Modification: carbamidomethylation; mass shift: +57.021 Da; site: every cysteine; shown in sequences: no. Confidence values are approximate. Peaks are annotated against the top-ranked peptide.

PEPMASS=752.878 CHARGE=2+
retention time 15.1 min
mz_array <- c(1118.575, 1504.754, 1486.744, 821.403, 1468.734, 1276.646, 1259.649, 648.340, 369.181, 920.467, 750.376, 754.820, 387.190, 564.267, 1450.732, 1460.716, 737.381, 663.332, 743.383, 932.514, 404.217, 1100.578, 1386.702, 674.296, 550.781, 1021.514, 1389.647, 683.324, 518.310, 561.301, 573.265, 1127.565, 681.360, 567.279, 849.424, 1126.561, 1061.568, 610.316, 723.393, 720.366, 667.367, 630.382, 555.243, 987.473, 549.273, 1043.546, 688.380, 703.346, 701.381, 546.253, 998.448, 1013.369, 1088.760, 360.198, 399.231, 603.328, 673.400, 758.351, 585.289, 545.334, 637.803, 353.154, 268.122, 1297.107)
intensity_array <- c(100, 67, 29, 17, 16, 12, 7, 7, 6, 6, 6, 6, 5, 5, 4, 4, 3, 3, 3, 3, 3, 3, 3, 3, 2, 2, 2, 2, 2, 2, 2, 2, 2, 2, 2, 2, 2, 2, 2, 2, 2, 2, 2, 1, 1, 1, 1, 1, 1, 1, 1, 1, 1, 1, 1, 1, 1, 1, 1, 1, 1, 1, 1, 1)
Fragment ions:
* 564.267 = y5
* 663.332 = y6 +V
* 750.376 = y7 +S
* 821.403 = y8 +A
* 920.467 = y9 +V
* 1021.514 = y10 +T
* 1118.575 = y11 +P
* 610.316 = y12++ +T
* 1276.646 = y13 +G
* 387.190 = b4
* 585.289 = b6 +PT
* 546.253 = y5-H2O
* 1100.578 = y11-H2O
* 550.781 = y11-H2O++
* 369.181 = b4-H2O
* 567.279 = b6-H2O
* 737.381 = b8-H2O
* 1504.754 = precursor
Top hit: EVGTPTVASVSSENK
Confidence: 99%
PTMs: none
Elemental formula: C62H105N17O26
Matched intensity: 64%
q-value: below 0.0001
Residues the ladder does not order: E1-V2, S11-K15

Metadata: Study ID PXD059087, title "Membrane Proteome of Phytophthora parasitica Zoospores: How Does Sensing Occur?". Taxon: Phytophthora nicotianae. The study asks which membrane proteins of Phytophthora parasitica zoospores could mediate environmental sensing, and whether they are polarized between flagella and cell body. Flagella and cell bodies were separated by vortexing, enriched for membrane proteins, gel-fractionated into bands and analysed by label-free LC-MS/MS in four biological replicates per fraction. Conditions of this sample: material: zoospore flagella membrane fraction; time: zoospore stage; medium: V8 liquid medium, then 2% water agar for 7 days, zoospores released in water; extract: membrane-enriched (Mem-PER), SDS-PAGE gel band in-gel tryptic digest. Proteolysis was carried out with trypsin. Acquisition instrument: timsTOF Pro.